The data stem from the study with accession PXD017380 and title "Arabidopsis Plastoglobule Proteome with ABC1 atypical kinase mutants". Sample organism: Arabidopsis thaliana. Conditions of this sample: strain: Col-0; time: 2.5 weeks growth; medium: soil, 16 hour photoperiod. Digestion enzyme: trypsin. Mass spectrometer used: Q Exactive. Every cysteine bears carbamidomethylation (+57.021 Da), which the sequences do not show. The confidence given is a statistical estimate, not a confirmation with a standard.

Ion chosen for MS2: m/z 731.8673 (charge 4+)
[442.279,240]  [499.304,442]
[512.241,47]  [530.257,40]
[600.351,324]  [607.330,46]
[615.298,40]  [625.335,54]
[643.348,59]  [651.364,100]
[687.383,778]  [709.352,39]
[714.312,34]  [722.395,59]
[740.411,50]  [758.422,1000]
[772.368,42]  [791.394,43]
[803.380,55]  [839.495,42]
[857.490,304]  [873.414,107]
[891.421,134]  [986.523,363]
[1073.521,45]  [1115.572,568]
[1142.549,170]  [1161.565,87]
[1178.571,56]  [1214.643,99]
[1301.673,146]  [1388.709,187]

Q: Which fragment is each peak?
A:
y4 442.279
y5 499.304
y6 600.351
y7 687.383
y8 758.422
y9 857.490
y10 986.523
y11 1115.572
y12 1214.643
y13 1301.673
y14 1388.709
b7 530.257
b8 643.348
b10 891.421
b13 1178.571
y8-18 740.411
b7-18 512.241
b8-18 625.335
b9-18 772.368
b10-18 873.414
b12-18 1073.521

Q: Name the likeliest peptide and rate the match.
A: AASAAGTIM(ox)TLSSWATSSVEEVASTGPGIR, 0.99

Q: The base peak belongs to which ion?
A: For m/z 758.422, the assignment is y8: the last 8 residues (ASTGPGIR), charge 1+.

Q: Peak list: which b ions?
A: b7, b8, b10 and b13.

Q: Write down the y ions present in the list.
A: y4, y5, y6, y7, y8, y9, y10, y11, y12, y13 and y14.